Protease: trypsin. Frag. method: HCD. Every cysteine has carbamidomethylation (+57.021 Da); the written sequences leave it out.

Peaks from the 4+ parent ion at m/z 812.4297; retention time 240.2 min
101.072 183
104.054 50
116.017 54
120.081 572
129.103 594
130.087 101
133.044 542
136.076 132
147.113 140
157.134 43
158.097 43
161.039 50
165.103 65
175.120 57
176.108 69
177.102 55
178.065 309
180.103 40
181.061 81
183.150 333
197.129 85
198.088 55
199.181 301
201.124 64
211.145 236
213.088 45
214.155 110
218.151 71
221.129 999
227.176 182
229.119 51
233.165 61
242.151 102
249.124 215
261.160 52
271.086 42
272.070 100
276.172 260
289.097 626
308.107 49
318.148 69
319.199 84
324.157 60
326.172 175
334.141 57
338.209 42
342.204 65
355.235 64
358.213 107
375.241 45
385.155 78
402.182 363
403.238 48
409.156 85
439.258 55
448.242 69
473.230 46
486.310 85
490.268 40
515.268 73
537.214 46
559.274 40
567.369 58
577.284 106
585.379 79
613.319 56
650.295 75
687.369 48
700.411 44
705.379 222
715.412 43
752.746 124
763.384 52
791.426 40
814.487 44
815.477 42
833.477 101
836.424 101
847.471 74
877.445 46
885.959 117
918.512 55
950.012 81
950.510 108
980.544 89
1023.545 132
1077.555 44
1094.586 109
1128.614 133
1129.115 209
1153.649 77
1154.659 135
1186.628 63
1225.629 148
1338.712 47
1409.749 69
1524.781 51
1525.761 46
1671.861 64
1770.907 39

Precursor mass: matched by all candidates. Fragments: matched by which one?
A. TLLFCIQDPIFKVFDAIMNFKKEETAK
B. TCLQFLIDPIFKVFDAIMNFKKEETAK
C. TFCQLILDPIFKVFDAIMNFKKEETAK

Candidate C.

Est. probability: 99%
Fragment assignments:
221.13: a2
129.10: y1-H2O
120.08: imm(F)
133.04: imm(C(cam))
402.18: internal-CQL
705.38: y6
249.12: b2
1129.12: y19²⁺+i
101.07: imm(Q)
326.17: internal-LDP
1225.63: y10
147.11: y1
1128.61: y19²⁺
1023.55: y17²⁺
752.75: y19³⁺
885.96: y15²⁺
1094.59: y9
950.51: y16²⁺+i
358.21: internal-PIF
577.28: y5
836.42: y14²⁺
130.09: y1-NH3
833.48: y7
980.54: y8
409.16: b3
486.31: internal-PIFK
319.20: y3
950.01: y16²⁺
585.38: internal-PIFKV
650.30: b5
515.27: internal-CQLI
218.15: y2
1409.75: y12
448.24: y4
342.20: internal-ILD
201.12: y2-NH3
355.24: internal-QLI
334.14: internal-FDA
613.32: y10²⁺
439.26: internal-ILDP
763.38: b6
1524.78: y13
104.05: imm(M)
687.37: y6-H2O
1338.71: y11
877.45: y15-NH3²⁺
537.21: b4
375.24: internal-FKV
1077.56: y9-NH3
559.27: y5-H2O
490.27: internal-KVFD
1770.91: y15